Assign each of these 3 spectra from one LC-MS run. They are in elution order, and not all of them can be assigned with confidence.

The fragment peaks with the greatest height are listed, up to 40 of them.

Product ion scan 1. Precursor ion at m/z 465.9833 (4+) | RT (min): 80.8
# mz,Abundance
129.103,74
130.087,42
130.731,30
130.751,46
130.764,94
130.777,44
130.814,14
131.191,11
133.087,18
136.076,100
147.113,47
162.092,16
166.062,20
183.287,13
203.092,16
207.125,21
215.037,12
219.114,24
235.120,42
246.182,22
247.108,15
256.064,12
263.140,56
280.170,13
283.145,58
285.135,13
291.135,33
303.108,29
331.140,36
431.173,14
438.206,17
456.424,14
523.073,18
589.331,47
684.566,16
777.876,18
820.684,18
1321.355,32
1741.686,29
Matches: no confident match

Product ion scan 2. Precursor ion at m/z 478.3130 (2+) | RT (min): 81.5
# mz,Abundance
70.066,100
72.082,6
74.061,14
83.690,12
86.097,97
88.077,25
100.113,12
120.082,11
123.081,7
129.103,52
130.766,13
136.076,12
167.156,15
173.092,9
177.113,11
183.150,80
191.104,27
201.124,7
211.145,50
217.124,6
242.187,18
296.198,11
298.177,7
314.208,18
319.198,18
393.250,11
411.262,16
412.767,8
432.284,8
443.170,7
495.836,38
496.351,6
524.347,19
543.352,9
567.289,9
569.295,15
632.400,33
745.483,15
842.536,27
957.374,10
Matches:
* LPLSLLKTA	confident
Share of listed intensity explained: 69%
Labelled peaks: {"P immonium": 70.066, "L/I immonium": 86.097, "a(2)+": 183.150, "b(2)+": 211.145, "y(6)+": 632.400, "y(2)+": 191.104, "y(8)+": 842.536, "b(5)+": 524.347, "internal-LK": 242.187, "y(3)+": 319.198, "internal-LSL": 314.208, "b(4)+": 411.262, "y(7)+": 745.483, "T immonium": 74.061, "b(4)-H2O+": 393.250, "internal-LSL-H2O": 296.198, "y(2)-H2O+": 173.092, "y(8)-H2O++": 412.767, "y(4)+": 432.284, "internal-PLS": 298.177, "internal-LS": 201.124, "a(5)+": 496.351}

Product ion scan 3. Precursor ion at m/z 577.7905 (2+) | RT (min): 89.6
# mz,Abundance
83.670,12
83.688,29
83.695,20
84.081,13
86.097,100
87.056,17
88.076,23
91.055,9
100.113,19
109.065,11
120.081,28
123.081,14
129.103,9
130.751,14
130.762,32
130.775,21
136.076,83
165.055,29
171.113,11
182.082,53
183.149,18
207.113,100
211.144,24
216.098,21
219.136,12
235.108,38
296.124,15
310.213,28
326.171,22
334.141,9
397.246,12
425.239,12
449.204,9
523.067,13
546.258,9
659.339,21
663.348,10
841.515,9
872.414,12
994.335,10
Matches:
* SFVDPLVTNY	fairly confident
Share of listed intensity explained: 63%
Labelled peaks: {"a(2)+": 207.113, "L/I immonium": 86.097, "Y immonium": 136.076, "y(1)+": 182.082, "b(2)+": 235.108, "F immonium": 120.081, "internal-PLV": 310.213, "internal-PL": 211.144, "internal-DPL": 326.171, "internal-TN": 216.098, "b(6)+": 659.339, "internal-PL-CO": 183.149, "N immonium": 87.056, "y(2)+": 296.124, "internal-VDPL": 425.239, "b(4)+": 449.204, "b(5)+": 546.258}

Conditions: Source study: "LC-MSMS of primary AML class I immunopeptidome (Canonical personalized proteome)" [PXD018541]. The sample comes from Homo sapiens. The study sought tumor-specific antigens for an anti-leukemia vaccine by deep profiling of MHC class I-presented peptides from primary acute myeloid leukemia samples of 19 patients. Immunopeptidomes were searched against personalized canonical proteomes derived from each patient's RNA sequencing. One patient sample was expanded as a xenograft tumor in immunodeficient mice. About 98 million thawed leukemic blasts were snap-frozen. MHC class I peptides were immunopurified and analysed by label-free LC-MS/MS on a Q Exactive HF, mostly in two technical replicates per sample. Sample conditions: material: leukemic blasts; clinical group: acute myeloid leukemia; extract: MHC class I peptides. Take into account that no protease digestion was applied to these peptides. Instrument used: Q Exactive HF.